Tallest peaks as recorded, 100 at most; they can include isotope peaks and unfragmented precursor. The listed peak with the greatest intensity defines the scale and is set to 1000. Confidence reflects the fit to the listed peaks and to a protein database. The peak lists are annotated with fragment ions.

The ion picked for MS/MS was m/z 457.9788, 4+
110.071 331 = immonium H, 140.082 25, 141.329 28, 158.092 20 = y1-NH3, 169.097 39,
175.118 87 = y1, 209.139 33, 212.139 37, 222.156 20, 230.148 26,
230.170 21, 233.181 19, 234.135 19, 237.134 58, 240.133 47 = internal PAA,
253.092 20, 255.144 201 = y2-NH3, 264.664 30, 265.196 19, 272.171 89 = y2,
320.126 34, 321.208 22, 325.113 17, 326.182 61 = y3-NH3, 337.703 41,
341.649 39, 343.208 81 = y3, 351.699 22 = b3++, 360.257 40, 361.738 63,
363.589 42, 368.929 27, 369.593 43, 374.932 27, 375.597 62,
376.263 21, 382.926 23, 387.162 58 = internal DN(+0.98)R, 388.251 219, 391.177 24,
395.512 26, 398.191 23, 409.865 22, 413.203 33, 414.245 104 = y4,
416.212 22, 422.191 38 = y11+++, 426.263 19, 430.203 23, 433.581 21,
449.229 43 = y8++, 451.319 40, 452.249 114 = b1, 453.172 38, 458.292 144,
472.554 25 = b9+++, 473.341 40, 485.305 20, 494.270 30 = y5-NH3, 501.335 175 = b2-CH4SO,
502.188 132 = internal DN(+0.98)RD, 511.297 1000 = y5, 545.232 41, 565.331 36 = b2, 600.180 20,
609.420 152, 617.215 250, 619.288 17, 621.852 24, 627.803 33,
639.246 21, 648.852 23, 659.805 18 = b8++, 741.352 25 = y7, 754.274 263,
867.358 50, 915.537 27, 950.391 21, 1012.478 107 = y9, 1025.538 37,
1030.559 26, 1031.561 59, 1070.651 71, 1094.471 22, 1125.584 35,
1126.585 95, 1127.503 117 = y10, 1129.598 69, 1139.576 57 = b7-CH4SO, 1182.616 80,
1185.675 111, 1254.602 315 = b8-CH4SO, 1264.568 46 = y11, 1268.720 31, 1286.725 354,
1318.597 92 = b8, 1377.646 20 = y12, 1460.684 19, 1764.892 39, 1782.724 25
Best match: (+304.21)-M(+15.99)LHDN(+0.98)RDDPAAPR
ID confidence: 99%
Modifications: a TMTpro tag on the N-terminus, oxidation on M1 and deamidation on N5; Theoretical neutral mass: 1827.8858 Da; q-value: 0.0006; Source protein: PDZ and LIM domain protein 3 (Pdlim3, O70209); Residues: 188-200; Protein's organism: Mus musculus; Residues the ladder does not order: none

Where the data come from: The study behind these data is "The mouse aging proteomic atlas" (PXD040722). Derived from Mus musculus. Peptides were generated by digestion with trypsin. The mass spectrometer used for acquisition was Orbitrap Fusion Lumos.